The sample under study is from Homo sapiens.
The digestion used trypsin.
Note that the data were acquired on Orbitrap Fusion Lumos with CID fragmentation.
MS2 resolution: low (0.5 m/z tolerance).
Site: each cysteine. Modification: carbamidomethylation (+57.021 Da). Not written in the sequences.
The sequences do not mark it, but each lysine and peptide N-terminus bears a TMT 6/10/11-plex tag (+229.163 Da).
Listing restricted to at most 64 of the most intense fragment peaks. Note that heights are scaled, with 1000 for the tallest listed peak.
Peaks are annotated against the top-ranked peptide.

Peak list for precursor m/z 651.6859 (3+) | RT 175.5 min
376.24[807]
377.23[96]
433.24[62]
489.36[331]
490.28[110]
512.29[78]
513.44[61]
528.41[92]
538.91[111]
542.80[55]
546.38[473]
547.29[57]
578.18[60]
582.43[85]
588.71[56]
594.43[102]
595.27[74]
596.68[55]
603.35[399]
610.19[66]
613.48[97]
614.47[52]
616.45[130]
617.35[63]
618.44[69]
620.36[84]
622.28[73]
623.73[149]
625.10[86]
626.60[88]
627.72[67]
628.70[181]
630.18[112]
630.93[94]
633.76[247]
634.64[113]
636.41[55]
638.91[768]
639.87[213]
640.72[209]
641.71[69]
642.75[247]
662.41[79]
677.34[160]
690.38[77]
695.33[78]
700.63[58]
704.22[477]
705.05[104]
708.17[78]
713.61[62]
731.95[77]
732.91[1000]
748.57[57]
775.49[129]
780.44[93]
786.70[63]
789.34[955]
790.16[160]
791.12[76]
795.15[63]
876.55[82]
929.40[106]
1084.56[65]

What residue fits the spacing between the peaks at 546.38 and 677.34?
The peaks are 130.96 apart, matching methionine (M) with residue mass 131.04.

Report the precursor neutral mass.
Result 1952.036 Da; calc: (m/z − 1.00728) × 3.

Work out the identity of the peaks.
376.24 y1+, 489.36 y2+, 546.38 y3+, 677.34 y4+, 748.57 y5+, 929.40 b6+, 538.91 b7++, 603.35 b8++, 638.91 b9++, 704.22 b10++, 732.91 b11++, 789.34 b12++, 528.41 y3-H2O+, 594.43 b8-H2O++, 695.33 b10-H2O++, 780.44 b12-H2O++, 377.23 y1+ isotope, 490.28 y2+ isotope, 547.29 y3+ isotope

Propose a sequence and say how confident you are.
{"TLQEEVM[+15.9949]EAMGIK": "confident"}

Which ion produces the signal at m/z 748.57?
m/z 748.57 is identified as y5+, representing the last 5 residues (AMGIK), charge 1+.

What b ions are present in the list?
b6, b7, b8, b9, b10, b11 and b12.

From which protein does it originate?
Large ribosomal subunit protein uL24m (MRPL24, Q96A35), residues 193 to 205.

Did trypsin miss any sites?
Zero missed sites.